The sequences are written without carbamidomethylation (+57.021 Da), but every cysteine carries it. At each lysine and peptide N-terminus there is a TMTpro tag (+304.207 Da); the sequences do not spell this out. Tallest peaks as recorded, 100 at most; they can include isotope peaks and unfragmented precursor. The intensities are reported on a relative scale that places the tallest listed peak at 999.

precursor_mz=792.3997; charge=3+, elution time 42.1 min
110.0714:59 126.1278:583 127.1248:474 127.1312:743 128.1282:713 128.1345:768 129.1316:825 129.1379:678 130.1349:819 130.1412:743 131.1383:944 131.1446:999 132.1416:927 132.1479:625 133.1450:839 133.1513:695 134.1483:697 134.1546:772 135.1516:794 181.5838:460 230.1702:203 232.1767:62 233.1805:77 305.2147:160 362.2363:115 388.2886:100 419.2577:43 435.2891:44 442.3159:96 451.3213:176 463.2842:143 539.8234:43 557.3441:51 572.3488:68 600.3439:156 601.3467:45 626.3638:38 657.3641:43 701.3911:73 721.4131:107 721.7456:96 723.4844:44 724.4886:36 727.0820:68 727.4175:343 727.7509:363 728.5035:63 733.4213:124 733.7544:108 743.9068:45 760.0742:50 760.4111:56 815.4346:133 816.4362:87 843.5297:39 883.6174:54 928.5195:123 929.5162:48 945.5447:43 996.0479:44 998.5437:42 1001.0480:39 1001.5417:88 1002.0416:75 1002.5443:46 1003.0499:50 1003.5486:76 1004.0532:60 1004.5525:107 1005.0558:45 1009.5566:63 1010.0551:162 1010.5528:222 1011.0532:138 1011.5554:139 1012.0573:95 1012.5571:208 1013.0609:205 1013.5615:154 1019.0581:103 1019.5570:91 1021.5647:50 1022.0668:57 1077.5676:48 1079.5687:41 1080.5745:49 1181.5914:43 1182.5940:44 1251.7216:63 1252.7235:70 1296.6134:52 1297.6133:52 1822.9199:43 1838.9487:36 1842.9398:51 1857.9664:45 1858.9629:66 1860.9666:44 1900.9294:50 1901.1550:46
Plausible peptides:
#1 GTHTNIS[Phospho]S[Phospho]DDKK	99%
Elemental formula: C76[13C]21H164N20[15N]6O37P2
Monoisotopic mass: 2374.1753 Da
Cleavages seen: 9 of 11
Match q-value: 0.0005
Protein's organism: Plasmodium falciparum
Precursor neutral mass: 2374.177 Da
Residues the ladder does not order: none
Identified fragments:
| m/z | ion |
|---|---|
| 110.0714 | imm. H |
| 126.1278 | reporter |
| 127.1248 | reporter |
| 127.1312 | reporter |
| 128.1282 | reporter |
| 128.1345 | reporter |
| 129.1316 | reporter |
| 129.1379 | reporter |
| 130.1349 | reporter |
| 130.1412 | reporter |
| 131.1383 | reporter |
| 131.1446 | reporter |
| 132.1416 | reporter |
| 132.1479 | reporter |
| 133.1450 | reporter |
| 133.1513 | reporter |
| 134.1483 | reporter |
| 134.1546 | reporter |
| 135.1516 | reporter |
| 305.2147 | intact tag |
| 362.2363 | b1 |
| 435.2891 | a2 |
| 442.3159 | y2++ |
| 451.3213 | y1 |
| 463.2842 | b2 |
| 557.3441 | y4++ |
| 572.3488 | a3 |
| 600.3439 | b3 |
| 601.3467 | b3 13C |
| 701.3911 | b4 |
| 815.4346 | b5 |
| 816.4362 | b5 13C |
| 883.6174 | y2 |
| 928.5195 | b6 |
| 929.5162 | b6 13C |

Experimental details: Sample source (organism): Plasmodium falciparum 3D7. Protease used: trypsin. Instrument: Orbitrap Eclipse, HCD.